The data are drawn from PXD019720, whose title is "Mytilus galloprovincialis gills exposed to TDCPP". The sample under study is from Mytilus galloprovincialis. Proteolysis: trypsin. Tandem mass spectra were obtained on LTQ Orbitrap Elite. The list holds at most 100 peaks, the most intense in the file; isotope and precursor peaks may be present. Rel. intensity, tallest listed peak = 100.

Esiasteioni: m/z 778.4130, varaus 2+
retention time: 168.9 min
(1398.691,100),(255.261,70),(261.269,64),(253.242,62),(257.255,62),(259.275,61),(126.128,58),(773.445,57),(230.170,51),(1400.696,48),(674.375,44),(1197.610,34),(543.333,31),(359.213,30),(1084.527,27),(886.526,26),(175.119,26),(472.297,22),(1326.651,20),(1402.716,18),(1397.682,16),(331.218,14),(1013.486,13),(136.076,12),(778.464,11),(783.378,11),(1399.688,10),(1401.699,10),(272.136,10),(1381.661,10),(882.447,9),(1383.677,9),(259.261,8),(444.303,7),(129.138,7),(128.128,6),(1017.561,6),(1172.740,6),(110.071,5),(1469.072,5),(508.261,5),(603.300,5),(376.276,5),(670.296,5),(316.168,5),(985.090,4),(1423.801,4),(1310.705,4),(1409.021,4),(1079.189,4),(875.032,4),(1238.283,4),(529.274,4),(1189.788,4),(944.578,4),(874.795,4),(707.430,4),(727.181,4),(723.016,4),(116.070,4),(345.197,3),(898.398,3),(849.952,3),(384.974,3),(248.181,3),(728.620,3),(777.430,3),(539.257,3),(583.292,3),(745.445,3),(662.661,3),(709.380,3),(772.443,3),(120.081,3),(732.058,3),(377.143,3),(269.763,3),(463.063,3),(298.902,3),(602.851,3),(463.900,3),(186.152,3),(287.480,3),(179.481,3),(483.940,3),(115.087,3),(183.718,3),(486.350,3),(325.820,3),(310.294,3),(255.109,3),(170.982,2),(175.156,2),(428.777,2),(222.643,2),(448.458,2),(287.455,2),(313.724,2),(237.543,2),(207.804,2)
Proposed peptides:
1. [+229.1629]-ELAMVLMSYNR - 99%
Modifications: a TMT 6/10/11-plex tag on the N-terminus
Formula: C65[13C]4H115N16[15N]O19S2
Calculated mass: 1554.8101 Da
Cleavages seen: 8 of 10
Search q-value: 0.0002
Order not fixed by the main ion series: S8-N10
Annotated peaks:
126.128 reporter ion
128.128 reporter ion
129.138 reporter ion
136.076 Imm-Y
175.119 y(1)
230.170 tag ion
272.136 y(2)-NH3
316.168 internal-LAM
331.218 a(1)
359.213 b(1)
444.303 a(2)
472.297 b(2)
539.257 y(4)
543.333 b(3)
670.296 y(5)
674.375 b(4)
745.445 a(5)
773.445 b(5)
783.378 y(6)
882.447 y(7)
886.526 b(6)
1013.486 y(8)
1017.561 b(7)
1084.527 y(9)
1197.610 y(10)